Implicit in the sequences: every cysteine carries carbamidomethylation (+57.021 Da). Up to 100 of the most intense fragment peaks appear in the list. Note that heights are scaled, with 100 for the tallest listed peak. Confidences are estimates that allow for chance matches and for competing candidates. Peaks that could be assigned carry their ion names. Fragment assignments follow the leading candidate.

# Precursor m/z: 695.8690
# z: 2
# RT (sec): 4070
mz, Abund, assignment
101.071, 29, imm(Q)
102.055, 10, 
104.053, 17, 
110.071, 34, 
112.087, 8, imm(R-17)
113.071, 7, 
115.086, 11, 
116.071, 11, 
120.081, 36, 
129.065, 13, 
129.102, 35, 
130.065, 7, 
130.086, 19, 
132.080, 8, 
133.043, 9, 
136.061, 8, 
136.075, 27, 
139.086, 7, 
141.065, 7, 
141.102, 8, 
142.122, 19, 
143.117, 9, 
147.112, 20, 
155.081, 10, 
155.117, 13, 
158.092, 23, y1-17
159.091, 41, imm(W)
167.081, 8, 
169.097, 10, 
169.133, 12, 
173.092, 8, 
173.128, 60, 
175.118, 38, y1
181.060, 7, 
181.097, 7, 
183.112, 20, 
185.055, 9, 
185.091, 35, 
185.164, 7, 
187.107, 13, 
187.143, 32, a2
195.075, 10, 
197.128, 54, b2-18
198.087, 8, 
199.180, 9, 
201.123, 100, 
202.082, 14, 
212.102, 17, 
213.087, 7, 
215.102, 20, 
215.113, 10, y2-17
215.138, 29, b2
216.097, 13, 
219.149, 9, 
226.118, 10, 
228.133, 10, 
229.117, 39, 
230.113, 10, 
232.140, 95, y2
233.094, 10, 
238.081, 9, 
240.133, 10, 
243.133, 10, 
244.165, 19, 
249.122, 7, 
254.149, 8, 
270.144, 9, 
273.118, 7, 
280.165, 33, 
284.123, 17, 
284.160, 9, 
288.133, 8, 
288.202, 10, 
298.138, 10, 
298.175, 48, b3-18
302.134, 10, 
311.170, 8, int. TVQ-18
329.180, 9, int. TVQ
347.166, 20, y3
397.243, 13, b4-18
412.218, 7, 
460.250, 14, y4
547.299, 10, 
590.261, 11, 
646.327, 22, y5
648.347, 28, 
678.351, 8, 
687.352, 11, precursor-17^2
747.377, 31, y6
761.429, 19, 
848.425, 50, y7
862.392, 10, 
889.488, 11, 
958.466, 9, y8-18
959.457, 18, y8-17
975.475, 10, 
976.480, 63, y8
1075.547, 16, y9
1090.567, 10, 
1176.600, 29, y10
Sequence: ITTVQTTWLDGR 99%
PTMs: none; Calculated monoisotopic mass: 1389.7252 Da; Error: -1.3 ppm; Bond coverage: 10 of 11; Measured neutral mass: 1389.723 Da

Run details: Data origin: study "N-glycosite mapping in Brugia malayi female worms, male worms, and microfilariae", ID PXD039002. Species sampled: Brugia malayi. Worm lysis in SDS/DTT, FASP trypsin digestion, optional Fbs1-GYR N-glycopeptide enrichment, PNGase F deglycosylation in 18O water; nanoLC C18 (Aurora 25 cm) 180 min gradient, Q Exactive, top-10 stepped-energy HCD, technical triplicates. Sample conditions: material: microfilariae; time: microfilariae; treatment: PNGase F deglycosylation in 18O water; extract: total tryptic peptides (no enrichment). The digest was prepared with trypsin. Instrument: Q Exactive; fragmentation: HCD.